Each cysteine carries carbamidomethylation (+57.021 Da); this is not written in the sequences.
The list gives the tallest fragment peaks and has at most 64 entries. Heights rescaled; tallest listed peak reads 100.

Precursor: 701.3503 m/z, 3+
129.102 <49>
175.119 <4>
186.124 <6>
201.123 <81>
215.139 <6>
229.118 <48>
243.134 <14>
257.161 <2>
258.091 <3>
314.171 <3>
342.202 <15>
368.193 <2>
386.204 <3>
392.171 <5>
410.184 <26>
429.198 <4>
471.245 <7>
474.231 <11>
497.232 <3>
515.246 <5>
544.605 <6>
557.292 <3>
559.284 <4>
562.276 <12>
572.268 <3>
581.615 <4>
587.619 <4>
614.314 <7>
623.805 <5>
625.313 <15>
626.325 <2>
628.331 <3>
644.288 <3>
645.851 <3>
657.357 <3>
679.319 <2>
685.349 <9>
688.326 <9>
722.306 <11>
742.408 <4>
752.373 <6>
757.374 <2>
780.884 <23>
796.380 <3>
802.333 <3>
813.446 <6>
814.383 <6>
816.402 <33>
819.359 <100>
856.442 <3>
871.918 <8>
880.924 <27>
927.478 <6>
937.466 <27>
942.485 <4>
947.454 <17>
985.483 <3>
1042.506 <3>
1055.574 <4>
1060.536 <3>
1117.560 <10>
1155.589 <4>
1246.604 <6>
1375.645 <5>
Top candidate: DILEAGKEEGIKPCGLGCR
Confidence: very high
Next best: none in contention
Mods: only the fixed ones; Formula: C87H148N26O30S2; Error: -0.3 ppm; Cleavages seen: 15 of 18; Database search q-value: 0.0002; Stretches of unproven order: D1-I2, G15-L16, G17-C18
Peak assignments:
y7	819.359
a2	201.123
b2	229.118
y15^2	816.402
y16^2	880.924
y17^2	937.466
y7^2	410.184
y14^2	780.884
y8	947.454
y17^3	625.313
b3	342.202
LE internal	243.134
y5	562.276
y6	722.306
y8^2	474.231
y10	1117.560
y12^2	688.326
y16-18^2	871.918
b4	471.245
GK internal	186.124
y11	1246.604
LE-28 internal	215.139
y13^2	752.373
y12	1375.645
y11^2	623.805
y3	392.171
y16^3	587.619
y10^2	559.284
EEGI internal	429.198
y1	175.119
b11	1155.589
LEA internal	314.171
y7-17	802.333
b10	1042.506
EAGK internal	386.204
b8	856.442
PC internal	258.091
y9	1060.536
b9	985.483
AGK internal	257.161
y12-18^2	679.319

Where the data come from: Protein cleavage by trypsin. These are HCD spectra acquired on Orbitrap Exploris 480.